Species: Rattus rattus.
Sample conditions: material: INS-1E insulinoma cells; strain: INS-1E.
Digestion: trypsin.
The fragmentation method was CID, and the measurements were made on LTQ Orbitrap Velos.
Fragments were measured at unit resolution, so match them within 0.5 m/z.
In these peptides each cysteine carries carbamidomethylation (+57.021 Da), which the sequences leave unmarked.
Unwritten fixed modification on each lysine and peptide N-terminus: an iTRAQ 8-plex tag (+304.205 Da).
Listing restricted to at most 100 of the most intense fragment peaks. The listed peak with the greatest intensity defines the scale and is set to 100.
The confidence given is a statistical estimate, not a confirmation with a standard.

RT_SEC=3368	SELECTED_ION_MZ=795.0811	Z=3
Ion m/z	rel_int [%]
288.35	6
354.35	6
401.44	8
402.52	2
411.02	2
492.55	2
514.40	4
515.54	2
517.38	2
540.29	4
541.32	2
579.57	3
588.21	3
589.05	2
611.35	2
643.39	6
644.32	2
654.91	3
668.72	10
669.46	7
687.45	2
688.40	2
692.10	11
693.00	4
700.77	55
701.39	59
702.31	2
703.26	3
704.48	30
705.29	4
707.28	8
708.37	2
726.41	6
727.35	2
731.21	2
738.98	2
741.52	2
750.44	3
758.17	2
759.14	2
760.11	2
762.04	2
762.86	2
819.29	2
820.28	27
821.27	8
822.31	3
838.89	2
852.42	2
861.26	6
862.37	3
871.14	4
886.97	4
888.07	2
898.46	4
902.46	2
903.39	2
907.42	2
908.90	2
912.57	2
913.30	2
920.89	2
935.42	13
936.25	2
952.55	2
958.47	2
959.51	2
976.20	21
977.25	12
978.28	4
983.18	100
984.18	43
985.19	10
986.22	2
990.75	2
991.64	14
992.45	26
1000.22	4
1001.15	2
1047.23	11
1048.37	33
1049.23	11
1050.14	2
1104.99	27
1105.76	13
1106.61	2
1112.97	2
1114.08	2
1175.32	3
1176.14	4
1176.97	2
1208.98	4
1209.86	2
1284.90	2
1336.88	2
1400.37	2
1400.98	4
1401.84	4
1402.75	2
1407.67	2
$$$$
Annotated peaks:
y10²⁺: 588.21
b8²⁺: 668.72
y12-H2O²⁺ or y12-NH3²⁺: 692.10
y12²⁺: 700.77
b9²⁺: 704.48
b3: 707.28
b3 M+1: 708.37
b4: 820.28
b4 M+1: 821.27
y7: 861.26
y7 M+1: 862.37
y15²⁺: 903.39
b13²⁺: 935.42
y8: 976.20
y8 M+1: 977.25
b5: 983.18
b5 M+1: 984.18
b14²⁺: 992.45
y9: 1047.23
b15²⁺: 1048.37
b16²⁺: 1104.99
y10: 1175.32
b9: 1407.67
Call: CLEIYPQQADAM(ox)ELLLR
Posterior probability: 99%
PTMs: oxidation on M12
Molecular formula: C97[13C]7H171N26[15N]O32S2
Precursor mass error: -0.6 ppm
Matched intensity: 60%
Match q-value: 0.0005
Source protein: Ribosomal oxygenase 1 (Riox1, D3ZU57)